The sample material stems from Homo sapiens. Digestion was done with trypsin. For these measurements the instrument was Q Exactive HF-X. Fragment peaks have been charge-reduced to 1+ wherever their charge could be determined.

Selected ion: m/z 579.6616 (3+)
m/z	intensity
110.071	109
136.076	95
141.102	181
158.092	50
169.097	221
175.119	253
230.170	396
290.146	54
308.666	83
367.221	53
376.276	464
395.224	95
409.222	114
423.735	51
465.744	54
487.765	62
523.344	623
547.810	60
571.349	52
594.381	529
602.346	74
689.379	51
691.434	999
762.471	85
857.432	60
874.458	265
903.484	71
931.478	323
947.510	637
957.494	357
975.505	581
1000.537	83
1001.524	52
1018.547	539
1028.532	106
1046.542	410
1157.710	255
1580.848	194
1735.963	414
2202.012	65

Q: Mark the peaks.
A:
691.434  y4
947.510  a7
523.344  y2
975.505  b7
1018.547  a8
594.381  y3
376.276  y1
1046.542  b8
230.170  whole tag
957.494  b7-18
874.458  b6
169.097  int. AP
141.102  int. AP-28
409.222  b5(2+)
1028.532  b8-18
762.471  y5
602.346  b3
857.432  b6-17
689.379  b4

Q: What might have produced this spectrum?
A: (+229.16)-RSESQGTAPAFK(+229.16)
Confidence: 0.99

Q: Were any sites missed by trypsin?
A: Yes: after R1 (1 in all).

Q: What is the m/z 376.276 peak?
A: What appears at m/z 376.276 is y1, namely the last residue (K), charge 1+.

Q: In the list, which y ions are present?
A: y1, y2, y3, y4 and y5.